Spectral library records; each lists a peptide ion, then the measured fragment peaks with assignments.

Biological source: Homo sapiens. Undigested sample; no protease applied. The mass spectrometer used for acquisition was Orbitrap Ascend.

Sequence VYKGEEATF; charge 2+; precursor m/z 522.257
{"mz": 110.071, "i": 41}; {"mz": 120.081, "i": 41} imm. F; {"mz": 129.102, "i": 21}; {"mz": 136.076, "i": 22} imm. Y; {"mz": 149.045, "i": 12}; {"mz": 166.086, "i": 35} y1; {"mz": 209.140, "i": 58}; {"mz": 219.134, "i": 21}; {"mz": 223.063, "i": 10}; {"mz": 235.145, "i": 24} a2;
{"mz": 237.135, "i": 49}; {"mz": 267.134, "i": 19} y2; {"mz": 281.052, "i": 14}; {"mz": 283.049, "i": 22}; {"mz": 301.060, "i": 12}; {"mz": 329.182, "i": 8}; {"mz": 339.674, "i": 7}; {"mz": 350.165, "i": 7}; {"mz": 358.188, "i": 6}; {"mz": 368.175, "i": 10};
{"mz": 383.190, "i": 8}; {"mz": 385.202, "i": 10}; {"mz": 401.707, "i": 9}; {"mz": 435.333, "i": 9}; {"mz": 448.218, "i": 12}; {"mz": 457.224, "i": 13}; {"mz": 466.227, "i": 17}; {"mz": 499.770, "i": 12}; {"mz": 513.249, "i": 8} prec-H2O^2; {"mz": 515.246, "i": 14};
{"mz": 549.294, "i": 7}; {"mz": 563.096, "i": 31}; {"mz": 567.090, "i": 29}; {"mz": 567.306, "i": 8}; {"mz": 598.283, "i": 8}; {"mz": 599.116, "i": 9}; {"mz": 603.111, "i": 7}; {"mz": 607.304, "i": 10}; {"mz": 616.294, "i": 18}; {"mz": 677.368, "i": 7};
{"mz": 678.342, "i": 38}; {"mz": 698.348, "i": 13}; {"mz": 765.370, "i": 10}; {"mz": 773.297, "i": 15}; {"mz": 777.379, "i": 25} b7; {"mz": 779.356, "i": 8}; {"mz": 781.369, "i": 19} y7; {"mz": 791.379, "i": 8}; {"mz": 808.406, "i": 89}; {"mz": 826.405, "i": 14};
{"mz": 833.063, "i": 10}; {"mz": 835.063, "i": 22}; {"mz": 860.413, "i": 7} b8-H2O; {"mz": 878.428, "i": 30} b8; {"mz": 883.540, "i": 13}; {"mz": 885.445, "i": 9}; {"mz": 907.476, "i": 45}; {"mz": 911.541, "i": 25}; {"mz": 914.538, "i": 12}; {"mz": 944.347, "i": 9};
{"mz": 944.449, "i": 11}; {"mz": 1025.608, "i": 25}; {"mz": 1026.526, "i": 36}; {"mz": 1042.634, "i": 100}
Confidence: 99%

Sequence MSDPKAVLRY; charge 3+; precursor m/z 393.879
{"mz": 110.071, "i": 23}; {"mz": 119.049, "i": 6}; {"mz": 120.081, "i": 70}; {"mz": 129.102, "i": 100}; {"mz": 130.065, "i": 16}; {"mz": 132.081, "i": 4}; {"mz": 136.076, "i": 77} imm. Y; {"mz": 140.038, "i": 14}; {"mz": 146.060, "i": 5}; {"mz": 154.123, "i": 6};
{"mz": 159.092, "i": 25}; {"mz": 165.055, "i": 6}; {"mz": 166.086, "i": 18}; {"mz": 182.082, "i": 11} y1; {"mz": 183.113, "i": 5}; {"mz": 183.149, "i": 4}; {"mz": 187.090, "i": 14}; {"mz": 188.071, "i": 37}; {"mz": 196.134, "i": 5}; {"mz": 205.098, "i": 7};
{"mz": 217.134, "i": 9}; {"mz": 226.155, "i": 11}; {"mz": 229.119, "i": 6}; {"mz": 235.094, "i": 13}; {"mz": 241.130, "i": 5}; {"mz": 247.111, "i": 31}; {"mz": 247.145, "i": 5}; {"mz": 249.160, "i": 6}; {"mz": 253.144, "i": 6}; {"mz": 281.113, "i": 5};
{"mz": 283.140, "i": 10}; {"mz": 292.166, "i": 8}; {"mz": 293.153, "i": 37}; {"mz": 294.182, "i": 6}; {"mz": 333.205, "i": 4}; {"mz": 335.164, "i": 29}; {"mz": 366.176, "i": 5}; {"mz": 385.215, "i": 5}; {"mz": 388.720, "i": 5}; {"mz": 392.248, "i": 5};
{"mz": 445.217, "i": 5}; {"mz": 451.268, "i": 12} y3; {"mz": 452.768, "i": 7}; {"mz": 458.310, "i": 6}; {"mz": 465.246, "i": 10}; {"mz": 476.291, "i": 6}; {"mz": 483.257, "i": 6}; {"mz": 486.268, "i": 5}; {"mz": 508.286, "i": 5}; {"mz": 524.793, "i": 6} y9^2;
{"mz": 550.336, "i": 6} y4; {"mz": 564.351, "i": 7}; {"mz": 611.352, "i": 12}; {"mz": 621.372, "i": 58} y5; {"mz": 749.467, "i": 17} y6; {"mz": 767.419, "i": 19}; {"mz": 776.430, "i": 54}; {"mz": 846.519, "i": 39} y7; {"mz": 866.495, "i": 12}; {"mz": 980.580, "i": 9};
{"mz": 985.545, "i": 9}; {"mz": 1107.570, "i": 7}; {"mz": 1160.667, "i": 19}; {"mz": 1161.645, "i": 7}
Confidence: 99%

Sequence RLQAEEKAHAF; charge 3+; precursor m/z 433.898
{"mz": 110.071, "i": 9} imm. H; {"mz": 120.081, "i": 23} imm. F; {"mz": 129.102, "i": 7}; {"mz": 132.102, "i": 2}; {"mz": 133.086, "i": 2}; {"mz": 136.076, "i": 3}; {"mz": 136.087, "i": 2}; {"mz": 157.108, "i": 2}; {"mz": 166.086, "i": 15} y1; {"mz": 175.097, "i": 3};
{"mz": 187.108, "i": 6}; {"mz": 199.629, "i": 3} b3^2; {"mz": 209.103, "i": 8} int(AH); {"mz": 227.115, "i": 2}; {"mz": 237.124, "i": 6} y2; {"mz": 239.149, "i": 2}; {"mz": 270.193, "i": 8} b2; {"mz": 287.219, "i": 4}; {"mz": 313.188, "i": 2} int(LQA); {"mz": 340.191, "i": 3};
{"mz": 351.202, "i": 5}; {"mz": 363.143, "i": 2}; {"mz": 374.183, "i": 4} y3; {"mz": 381.154, "i": 4}; {"mz": 398.252, "i": 13} b3; {"mz": 416.144, "i": 2}; {"mz": 416.179, "i": 2}; {"mz": 420.236, "i": 2}; {"mz": 424.722, "i": 2}; {"mz": 441.293, "i": 7} a4;
{"mz": 445.219, "i": 6} y4; {"mz": 452.261, "i": 2} b4-NH3; {"mz": 466.242, "i": 3} int(EKAH); {"mz": 469.289, "i": 13} b4; {"mz": 474.259, "i": 3}; {"mz": 496.765, "i": 2}; {"mz": 509.286, "i": 3}; {"mz": 509.774, "i": 2}; {"mz": 537.280, "i": 2}; {"mz": 554.307, "i": 2};
{"mz": 558.800, "i": 2} b10-H2O^2; {"mz": 570.337, "i": 4} a5; {"mz": 573.313, "i": 4} y5; {"mz": 598.330, "i": 17} b5; {"mz": 648.317, "i": 3}; {"mz": 651.393, "i": 2}; {"mz": 679.389, "i": 4}; {"mz": 684.346, "i": 7} y6-H2O; {"mz": 699.383, "i": 2} a6; {"mz": 702.355, "i": 10} y6;
{"mz": 727.374, "i": 5} b6; {"mz": 898.518, "i": 2}; {"mz": 908.490, "i": 12} b8-H2O; {"mz": 926.504, "i": 3} b8; {"mz": 1035.568, "i": 49} a9; {"mz": 1045.555, "i": 8} b9-H2O; {"mz": 1063.565, "i": 100} b9; {"mz": 1106.604, "i": 7} a10; {"mz": 1134.607, "i": 16} b10; {"mz": 1152.616, "i": 28};
{"mz": 1281.673, "i": 8}; {"mz": 1291.335, "i": 2}; {"mz": 1297.684, "i": 11}; {"mz": 1299.681, "i": 49} prec
Confidence: 99%

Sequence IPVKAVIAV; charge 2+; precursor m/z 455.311
{"mz": 110.072, "i": 14}; {"mz": 118.086, "i": 17} y1; {"mz": 120.081, "i": 90}; {"mz": 129.102, "i": 21}; {"mz": 130.065, "i": 16}; {"mz": 135.034, "i": 13}; {"mz": 136.076, "i": 34}; {"mz": 143.118, "i": 10}; {"mz": 146.060, "i": 8}; {"mz": 159.092, "i": 18};
{"mz": 159.114, "i": 11}; {"mz": 165.055, "i": 9}; {"mz": 166.087, "i": 38}; {"mz": 169.134, "i": 8}; {"mz": 171.113, "i": 7} y2-H2O; {"mz": 173.092, "i": 23}; {"mz": 182.081, "i": 7}; {"mz": 183.150, "i": 13} a2; {"mz": 187.108, "i": 18}; {"mz": 188.071, "i": 65};
{"mz": 189.124, "i": 33} y2; {"mz": 205.098, "i": 16}; {"mz": 211.144, "i": 9} b2; {"mz": 212.104, "i": 11}; {"mz": 216.098, "i": 9}; {"mz": 243.088, "i": 16}; {"mz": 253.118, "i": 24}; {"mz": 292.129, "i": 20}; {"mz": 325.224, "i": 9} int(PVK); {"mz": 329.182, "i": 7};
{"mz": 339.109, "i": 10}; {"mz": 347.255, "i": 14}; {"mz": 357.120, "i": 22}; {"mz": 382.775, "i": 12}; {"mz": 396.262, "i": 7} int(PVKA); {"mz": 399.196, "i": 31}; {"mz": 400.257, "i": 8}; {"mz": 412.291, "i": 8} int(KAVI); {"mz": 416.225, "i": 41}; {"mz": 437.085, "i": 35};
{"mz": 453.221, "i": 11}; {"mz": 464.216, "i": 14}; {"mz": 469.722, "i": 7}; {"mz": 483.329, "i": 8}; {"mz": 495.330, "i": 17} int(PVKAV); {"mz": 509.347, "i": 12} b5; {"mz": 515.295, "i": 15}; {"mz": 566.366, "i": 15}; {"mz": 580.422, "i": 33} a6; {"mz": 600.409, "i": 7} y6;
{"mz": 602.325, "i": 10}; {"mz": 608.413, "i": 77} b6; {"mz": 618.310, "i": 10}; {"mz": 634.430, "i": 7}; {"mz": 651.454, "i": 56}; {"mz": 679.452, "i": 71}; {"mz": 699.478, "i": 14} y7; {"mz": 700.334, "i": 15}; {"mz": 721.499, "i": 36} b7; {"mz": 778.393, "i": 7};
{"mz": 792.536, "i": 32} b8; {"mz": 796.533, "i": 100} y8; {"mz": 797.387, "i": 20}; {"mz": 819.361, "i": 9}
Confidence: 99%